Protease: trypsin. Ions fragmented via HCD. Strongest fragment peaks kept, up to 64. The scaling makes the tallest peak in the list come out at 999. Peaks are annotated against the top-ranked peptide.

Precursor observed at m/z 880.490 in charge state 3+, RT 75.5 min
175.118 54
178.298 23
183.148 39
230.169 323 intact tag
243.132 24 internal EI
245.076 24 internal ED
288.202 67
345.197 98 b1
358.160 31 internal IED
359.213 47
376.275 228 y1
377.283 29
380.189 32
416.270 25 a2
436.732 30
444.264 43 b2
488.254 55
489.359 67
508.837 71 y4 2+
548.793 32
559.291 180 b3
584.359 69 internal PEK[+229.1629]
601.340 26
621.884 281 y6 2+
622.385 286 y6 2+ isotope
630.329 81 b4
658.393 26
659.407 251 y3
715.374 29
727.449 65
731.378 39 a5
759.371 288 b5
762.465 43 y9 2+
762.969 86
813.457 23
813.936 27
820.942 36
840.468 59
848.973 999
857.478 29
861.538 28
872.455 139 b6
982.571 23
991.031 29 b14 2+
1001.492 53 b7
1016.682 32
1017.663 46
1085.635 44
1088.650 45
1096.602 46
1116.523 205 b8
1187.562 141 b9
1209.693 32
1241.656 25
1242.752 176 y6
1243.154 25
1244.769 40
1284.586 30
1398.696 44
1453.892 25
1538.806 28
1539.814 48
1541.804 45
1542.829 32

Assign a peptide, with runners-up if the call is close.
[+229.1629]-DVDAEIEDAPIPEK[+229.1629]PWK[+229.1629]
Chance of being right: 0.99

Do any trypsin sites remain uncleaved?
No, none.

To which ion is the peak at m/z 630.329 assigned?
m/z 630.329 represents b4, namely the first 4 residues (DVDA), charge 1+.